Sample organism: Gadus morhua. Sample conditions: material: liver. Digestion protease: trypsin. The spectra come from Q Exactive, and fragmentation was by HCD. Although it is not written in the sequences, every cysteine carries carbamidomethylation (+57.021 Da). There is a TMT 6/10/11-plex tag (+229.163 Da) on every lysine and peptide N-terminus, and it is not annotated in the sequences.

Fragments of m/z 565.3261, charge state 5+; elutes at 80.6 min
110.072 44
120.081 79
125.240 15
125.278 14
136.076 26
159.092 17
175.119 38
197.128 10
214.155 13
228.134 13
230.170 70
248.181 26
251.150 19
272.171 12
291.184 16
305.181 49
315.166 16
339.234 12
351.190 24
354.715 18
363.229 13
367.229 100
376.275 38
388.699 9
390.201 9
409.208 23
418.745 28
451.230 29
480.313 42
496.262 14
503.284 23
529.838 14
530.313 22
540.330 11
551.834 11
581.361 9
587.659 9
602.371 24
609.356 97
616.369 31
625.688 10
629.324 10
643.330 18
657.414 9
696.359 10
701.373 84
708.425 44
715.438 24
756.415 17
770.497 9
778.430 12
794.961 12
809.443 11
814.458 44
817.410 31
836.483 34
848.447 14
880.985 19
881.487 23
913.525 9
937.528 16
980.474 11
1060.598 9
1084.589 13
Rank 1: HIEVQILGDKFGNVIHLFER
ID confidence: 99%
Mods: only the fixed ones
Molecular formula: C125[13C]8H210N32[15N]2O33
Monoisotopic mass: 2821.6009 Da
Precursor mass error: -2.4 ppm
Bond coverage: 14 of 19
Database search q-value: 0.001
Protein's organism: Gadus morhua
Observed mass: 2821.594 Da
Peak assignments: 175.119 [y1 +R], 451.230 [y3 +FE], 701.373 [y5 +HL], 351.190 [y5 2+], 814.458 [y6 +I], 913.525 [y7 +V], 1084.589 [y9 +GN], 794.961 [y11 2+ +KF], 530.313 [y11 3+], 880.985 [y13 2+ +GD], 587.659 [y13 3+], 937.528 [y14 2+ +L], 367.229 [b1 +H], 480.313 [b2 +I], 609.356 [b3 +E], 305.181 [b3 2+], 708.425 [b4 +V], 354.715 [b4 2+], 836.483 [b5 +Q], 418.745 [b5 2+], 339.234 [a1], 581.361 [a3], 228.134 [VQ internal], 251.150 [IH internal], 390.201 [LFE internal], 110.072 [H immonium], 120.081 [F immonium], 230.170 [whole tag], 881.487 [y13 2+ 13C]
Another precursor seems to contribute: FHDFLGDSWGILFSHPR/4 at m/z 565.79, with 272.171 [y2], 496.262 [y4], 629.324 [b3], 643.330 [y5], 756.415 [y6]